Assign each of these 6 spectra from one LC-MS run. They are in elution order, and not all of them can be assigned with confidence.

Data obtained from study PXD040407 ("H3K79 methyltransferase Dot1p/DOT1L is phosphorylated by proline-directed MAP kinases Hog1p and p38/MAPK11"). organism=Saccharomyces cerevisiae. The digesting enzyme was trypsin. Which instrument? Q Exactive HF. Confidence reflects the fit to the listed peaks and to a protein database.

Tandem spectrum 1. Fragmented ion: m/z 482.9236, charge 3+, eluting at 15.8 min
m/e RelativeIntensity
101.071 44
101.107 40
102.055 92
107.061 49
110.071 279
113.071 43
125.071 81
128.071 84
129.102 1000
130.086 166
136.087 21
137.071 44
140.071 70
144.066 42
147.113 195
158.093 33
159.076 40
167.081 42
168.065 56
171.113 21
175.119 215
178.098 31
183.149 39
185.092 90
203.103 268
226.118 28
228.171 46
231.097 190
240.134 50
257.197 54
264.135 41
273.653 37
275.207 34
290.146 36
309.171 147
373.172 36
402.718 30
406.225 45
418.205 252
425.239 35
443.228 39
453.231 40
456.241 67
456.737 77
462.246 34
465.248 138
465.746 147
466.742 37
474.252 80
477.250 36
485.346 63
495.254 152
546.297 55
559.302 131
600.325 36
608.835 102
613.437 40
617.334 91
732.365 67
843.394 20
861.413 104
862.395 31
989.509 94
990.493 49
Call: no peptide assigned

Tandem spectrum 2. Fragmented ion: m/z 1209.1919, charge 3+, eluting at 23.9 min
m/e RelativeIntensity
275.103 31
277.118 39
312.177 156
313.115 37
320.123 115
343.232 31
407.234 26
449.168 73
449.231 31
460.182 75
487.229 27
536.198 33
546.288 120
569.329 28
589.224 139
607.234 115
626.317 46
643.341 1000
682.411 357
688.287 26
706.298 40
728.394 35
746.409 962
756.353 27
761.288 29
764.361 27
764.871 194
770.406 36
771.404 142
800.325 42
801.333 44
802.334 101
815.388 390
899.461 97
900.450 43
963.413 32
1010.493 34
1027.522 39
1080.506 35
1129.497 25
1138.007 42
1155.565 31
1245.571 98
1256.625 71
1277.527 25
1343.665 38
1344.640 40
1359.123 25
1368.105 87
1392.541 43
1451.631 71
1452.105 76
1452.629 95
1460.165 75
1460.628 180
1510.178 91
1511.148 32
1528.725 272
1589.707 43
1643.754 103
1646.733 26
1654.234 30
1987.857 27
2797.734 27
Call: unassigned

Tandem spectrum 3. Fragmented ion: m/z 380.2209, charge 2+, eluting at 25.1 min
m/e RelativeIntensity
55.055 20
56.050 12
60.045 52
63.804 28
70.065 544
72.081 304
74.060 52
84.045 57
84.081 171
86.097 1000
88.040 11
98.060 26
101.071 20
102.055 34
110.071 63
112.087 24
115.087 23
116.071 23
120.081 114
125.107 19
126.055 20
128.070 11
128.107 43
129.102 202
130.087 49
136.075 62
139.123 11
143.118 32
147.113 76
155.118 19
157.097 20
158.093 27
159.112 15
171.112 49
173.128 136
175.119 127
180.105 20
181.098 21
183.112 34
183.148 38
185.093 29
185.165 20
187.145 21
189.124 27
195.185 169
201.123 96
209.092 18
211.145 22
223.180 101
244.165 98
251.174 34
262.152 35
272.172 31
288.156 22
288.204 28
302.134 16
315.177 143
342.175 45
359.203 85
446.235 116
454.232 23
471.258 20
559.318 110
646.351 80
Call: LSLSPSR
How sure: very strong, 98%
Alternatives: none close
What each peak is:
| m/z | ion |
|---|---|
| 60.05 | imm S |
| 70.07 | imm P |
| 86.10 | imm L/I |
| 112.09 | imm R-NH3 |
| 157.10 | SP-CO internal |
| 158.09 | y1-NH3 |
| 173.13 | a2 |
| 175.12 | y1 |
| 183.11 | b2-H2O |
| 185.09 | SP internal |
| 201.12 | b2 |
| 262.15 | y2 |
| 288.16 | SLS internal |
| 342.18 | y3-NH3 |
| 359.20 | y3 |
| 446.24 | y4 |
| 559.32 | y5 |
| 646.35 | y6 |

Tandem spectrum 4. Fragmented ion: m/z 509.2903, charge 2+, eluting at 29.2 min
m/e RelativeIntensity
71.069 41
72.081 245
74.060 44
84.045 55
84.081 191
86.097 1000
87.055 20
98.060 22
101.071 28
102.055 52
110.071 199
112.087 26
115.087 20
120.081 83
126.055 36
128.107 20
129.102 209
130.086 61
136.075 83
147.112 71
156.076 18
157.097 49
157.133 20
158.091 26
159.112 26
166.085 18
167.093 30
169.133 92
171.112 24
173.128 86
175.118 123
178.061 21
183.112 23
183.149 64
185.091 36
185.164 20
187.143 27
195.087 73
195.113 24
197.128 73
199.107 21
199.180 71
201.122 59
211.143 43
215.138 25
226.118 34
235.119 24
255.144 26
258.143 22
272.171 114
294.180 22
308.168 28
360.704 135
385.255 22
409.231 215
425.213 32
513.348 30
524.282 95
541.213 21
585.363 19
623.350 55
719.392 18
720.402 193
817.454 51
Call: unknown

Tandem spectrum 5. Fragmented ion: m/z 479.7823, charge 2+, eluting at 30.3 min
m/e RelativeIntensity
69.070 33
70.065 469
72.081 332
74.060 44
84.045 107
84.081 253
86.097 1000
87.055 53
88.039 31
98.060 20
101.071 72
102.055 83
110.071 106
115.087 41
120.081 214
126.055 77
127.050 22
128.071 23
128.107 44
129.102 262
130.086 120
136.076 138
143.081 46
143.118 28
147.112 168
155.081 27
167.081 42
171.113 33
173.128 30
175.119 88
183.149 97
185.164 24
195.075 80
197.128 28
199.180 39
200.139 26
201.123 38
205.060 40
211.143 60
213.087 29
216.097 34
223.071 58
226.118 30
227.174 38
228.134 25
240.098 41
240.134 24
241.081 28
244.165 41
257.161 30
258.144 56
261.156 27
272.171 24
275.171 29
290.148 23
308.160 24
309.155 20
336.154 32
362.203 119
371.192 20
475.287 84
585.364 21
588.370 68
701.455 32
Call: QEIEKLAK
How sure: weak, 40%
Alternatives: none close
What each peak is:
| m/z | ion |
|---|---|
| 84.05 | imm E-H2O |
| 84.08 | imm K-NH3 |
| 86.10 | imm L/I |
| 101.07 | a1 |
| 102.06 | imm E |
| 129.10 | y1-H2O |
| 130.09 | y1-NH3 |
| 147.11 | y1 |
| 200.14 | y2-H2O |
| 201.12 | y2-NH3 |
| 240.10 | b2-H2O |
| 241.08 | b2-NH3 |
| 362.20 | b6-H2O^2+ |
| 371.19 | b3 |
| 588.37 | y5 |
| 701.46 | y6 |

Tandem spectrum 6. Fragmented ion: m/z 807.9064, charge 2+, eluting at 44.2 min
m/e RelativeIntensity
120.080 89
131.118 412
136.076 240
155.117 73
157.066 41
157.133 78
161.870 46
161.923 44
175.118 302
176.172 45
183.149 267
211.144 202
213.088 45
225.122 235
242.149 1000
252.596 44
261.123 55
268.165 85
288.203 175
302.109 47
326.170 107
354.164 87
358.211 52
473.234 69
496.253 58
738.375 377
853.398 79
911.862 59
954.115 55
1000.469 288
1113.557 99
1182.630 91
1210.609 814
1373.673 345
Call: no peptide assigned